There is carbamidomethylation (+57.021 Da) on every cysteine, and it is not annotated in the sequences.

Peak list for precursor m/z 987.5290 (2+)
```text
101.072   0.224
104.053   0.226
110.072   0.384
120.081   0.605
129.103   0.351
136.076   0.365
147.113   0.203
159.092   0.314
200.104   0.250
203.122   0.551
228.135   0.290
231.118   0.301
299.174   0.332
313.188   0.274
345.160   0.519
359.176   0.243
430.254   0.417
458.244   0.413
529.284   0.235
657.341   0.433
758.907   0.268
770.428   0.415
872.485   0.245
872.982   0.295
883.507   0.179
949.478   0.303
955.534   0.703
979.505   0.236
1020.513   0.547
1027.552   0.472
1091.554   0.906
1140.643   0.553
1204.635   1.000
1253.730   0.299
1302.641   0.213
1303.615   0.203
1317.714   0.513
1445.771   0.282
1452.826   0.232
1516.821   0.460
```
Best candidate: MVGGIAQIIAAQEEM[Oxidation]LRK
Reliability: 99%
Modifications: oxidation on M15 | Monoisotopic mass: 1973.0438 Da | Error: -0.2 ppm | Intensity explained: 80% | Bond coverage: 10 of 17 | Source protein: Talin-1 (TLN1, Q9Y490) | Location: 2494-2511 | Residues whose order the peaks leave open: M1-V2, Q12-R17
Annotated peaks:
```text
101.072   0.224 immonium Q
104.053   0.226 immonium M
110.072   0.384 ?
120.081   0.605 ?
129.103   0.351 y1-H2O
136.076   0.365 ?
147.113   0.203 y1
159.092   0.314 ?
200.104   0.250 int. AQ
203.122   0.551 a2
228.135   0.290 int. GGI
231.118   0.301 b2
299.174   0.332 int. GGIA
313.188   0.274 int. IAQ
345.160   0.519 b4
359.176   0.243 ?
430.254   0.417 ?
458.244   0.413 b5
529.284   0.235 b6
657.341   0.433 b7
758.907   0.268 y13++
770.428   0.415 b8
872.485   0.245 y16++
872.982   0.295 y16++ isotope
883.507   0.179 b9
949.478   0.303 y7
955.534   0.703 parent-CH4SO++
979.505   0.236 ?
1020.513   0.547 y8
1027.552   0.472 y9-CH4SO
1091.554   0.906 y9
1140.643   0.553 y10-CH4SO
1204.635   1.000 y10
1253.730   0.299 y11-CH4SO
1302.641   0.213 ?
1303.615   0.203 ?
1317.714   0.513 y11
1445.771   0.282 y12
1452.826   0.232 y13-CH4SO
1516.821   0.460 y13
```

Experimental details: This one is from Homo sapiens. Sample conditions: material: cells; extract: HLA class I bound peptides (immunoprecipitation); fraction: SCX fraction 3. Fragment ions were generated by HCD.